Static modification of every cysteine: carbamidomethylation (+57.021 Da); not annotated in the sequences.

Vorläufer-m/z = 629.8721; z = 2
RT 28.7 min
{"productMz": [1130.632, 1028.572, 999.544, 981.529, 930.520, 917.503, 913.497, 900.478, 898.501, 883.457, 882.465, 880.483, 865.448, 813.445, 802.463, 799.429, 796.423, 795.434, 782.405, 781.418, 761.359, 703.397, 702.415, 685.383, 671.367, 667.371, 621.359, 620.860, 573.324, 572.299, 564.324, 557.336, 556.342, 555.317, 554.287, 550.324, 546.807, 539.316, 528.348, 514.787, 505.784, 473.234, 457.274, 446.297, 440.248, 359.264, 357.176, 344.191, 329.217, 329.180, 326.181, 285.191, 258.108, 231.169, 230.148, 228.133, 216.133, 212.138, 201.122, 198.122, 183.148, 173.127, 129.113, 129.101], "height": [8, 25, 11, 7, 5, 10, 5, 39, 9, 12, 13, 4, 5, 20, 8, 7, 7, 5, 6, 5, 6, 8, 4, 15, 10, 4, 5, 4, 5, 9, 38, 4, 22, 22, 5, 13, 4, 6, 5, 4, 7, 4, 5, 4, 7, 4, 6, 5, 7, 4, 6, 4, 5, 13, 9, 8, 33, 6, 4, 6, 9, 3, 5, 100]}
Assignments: y(2) = 231.169, y(3) = 359.264, y(4) = 446.297, y(6) = 703.397, y(7) = 802.463, y(8) = 930.520, y(10) = 1130.632, b(2) = 230.148, b(3) = 329.217, b(4) = 457.274, b(5) = 556.342, b(6) = 685.383, b(7) = 813.445, b(8) = 900.478, b(9) = 1028.572, b(9)++ = 514.787, b(10)++ = 564.324, y(5)-NH3 = 557.336, y(8)-NH3 = 913.497, b(2)-H2O = 212.138, b(4)-NH3 = 440.248, b(5)-NH3 = 539.316, b(6)-H2O = 667.371, b(7)-H2O = 795.434, b(7)-NH3 = 796.423, b(8)-H2O = 882.465, b(8)-NH3 = 883.457, b(9)-H2O++ = 505.784, b(10)-H2O++ = 555.317, a(5) = 528.348, parent-H2O++ = 620.860, parent-NH3++ = 621.359, internal TV-CO = 173.127, internal SK-H2O = 198.122, internal TV = 201.122, internal SK = 216.133, internal VQ = 228.133, internal EQ = 258.108, internal QSK-H2O = 326.181, internal TVQ = 329.180, internal QSK = 344.191, internal QVE = 357.176, internal EQSK = 473.234
Peptide matches:
1. KTVQVEQSKVL: 0.99
Modifications: none
Calculated monoisotopic mass: 1257.7293 Da
Mass error: +0.3 ppm
Protein match: Septin-7 (SEPTIN7, Q16181)
Position in protein: 89-99
Observed mass: 1257.730 Da
Cleavage: one end was not made by the enzyme
Residues whose order the peaks leave open: none

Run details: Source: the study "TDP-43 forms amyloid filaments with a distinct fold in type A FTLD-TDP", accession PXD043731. The sample was sourced from Homo sapiens. The protease used was chymotrypsin. Mass spectrometer Orbitrap Eclipse, fragmentation HCD.